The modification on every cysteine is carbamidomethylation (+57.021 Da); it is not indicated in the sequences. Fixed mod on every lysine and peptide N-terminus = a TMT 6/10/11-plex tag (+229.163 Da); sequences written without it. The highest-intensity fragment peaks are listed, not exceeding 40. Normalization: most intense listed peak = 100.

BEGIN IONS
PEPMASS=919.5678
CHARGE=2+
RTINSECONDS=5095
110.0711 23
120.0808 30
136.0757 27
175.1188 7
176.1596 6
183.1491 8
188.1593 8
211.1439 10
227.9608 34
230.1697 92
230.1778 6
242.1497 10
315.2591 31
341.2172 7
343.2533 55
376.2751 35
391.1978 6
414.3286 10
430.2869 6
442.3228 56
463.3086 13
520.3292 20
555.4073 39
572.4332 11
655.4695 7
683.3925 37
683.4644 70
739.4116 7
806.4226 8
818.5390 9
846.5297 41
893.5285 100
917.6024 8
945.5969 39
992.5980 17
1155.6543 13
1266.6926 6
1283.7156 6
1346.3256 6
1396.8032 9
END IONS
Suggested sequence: LVLQYVPIYGSK
Probability: 99%
Modified residues: only the fixed ones
Monoisotopic mass: 1837.1119 Da
Mass error: +5.0 ppm
Bond coverage: 10 of 11
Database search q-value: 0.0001
Precursor neutral mass: 1837.121 Da
Residues whose order the peaks leave open: P7-I8
Ion assignments: imm Y at 136.0757; int. PI-CO at 183.1491; int. PI at 211.1439; tag ion at 230.1697; int. LQ at 242.1497; a1 at 315.2591; int. VLQ at 341.2172; b1 at 343.2533; y1 at 376.2751; int. QYV at 391.1978; a2 at 414.3286; b2 at 442.3228; y2 at 463.3086; y3 at 520.3292; b3 at 555.4073; a4 at 655.4695; y4 at 683.3925; b4 at 683.4644; a5 at 818.5390; b5 at 846.5297; y6 at 893.5285; a6 at 917.6024; b6 at 945.5969; y7 at 992.5980; y8 at 1155.6543; y9-NH3 at 1266.6926; y9 at 1283.7156; y10 at 1396.8032

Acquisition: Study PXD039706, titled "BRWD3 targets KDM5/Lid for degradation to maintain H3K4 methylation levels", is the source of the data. Sample species: Drosophila melanogaster. Sample conditions: material: embryos; time: 18-24 h after egg laying; extract: anti-HA immunoprecipitation; mixed conditions: BRWD3-HA IP and Oregon-R control IP, 3 replicates each. Proteolysis: trypsin. Precursors were fragmented using HCD; instrument: Orbitrap Fusion.